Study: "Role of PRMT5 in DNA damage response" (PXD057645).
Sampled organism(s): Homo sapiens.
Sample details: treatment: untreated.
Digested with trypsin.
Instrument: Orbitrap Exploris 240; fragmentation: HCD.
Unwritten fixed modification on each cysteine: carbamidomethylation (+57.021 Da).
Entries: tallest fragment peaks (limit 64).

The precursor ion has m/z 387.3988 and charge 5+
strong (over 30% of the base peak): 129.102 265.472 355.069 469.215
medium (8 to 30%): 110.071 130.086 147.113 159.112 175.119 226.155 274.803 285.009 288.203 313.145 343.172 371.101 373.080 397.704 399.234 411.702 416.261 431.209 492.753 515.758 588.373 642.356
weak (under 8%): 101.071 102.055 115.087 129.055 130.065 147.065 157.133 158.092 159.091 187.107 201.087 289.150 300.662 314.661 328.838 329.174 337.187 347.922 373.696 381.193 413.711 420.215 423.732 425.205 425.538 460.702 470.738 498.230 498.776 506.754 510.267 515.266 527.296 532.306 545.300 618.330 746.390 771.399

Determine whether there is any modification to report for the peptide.
No, there is none to report.

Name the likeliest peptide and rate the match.
- RRGEEGHDPKEPEQLR (prob. 99%)

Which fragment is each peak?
{"immonium Q": 101.071, "immonium E": 102.055, "immonium H": 110.071, "y1-NH3": 158.092, "y1": 175.119, "b7+++": 274.803, "y2": 288.203, "b8+++": 313.145, "b5++": 314.661, "b6++": 343.172, "y3-NH3": 399.234, "b7++": 411.702, "y3": 416.261, "b11+++": 431.209, "b8-NH3++": 460.702, "b8++": 469.215, "y8++": 498.776, "y4-H2O": 527.296, "y4": 545.300, "y5": 642.356, "y6": 771.399}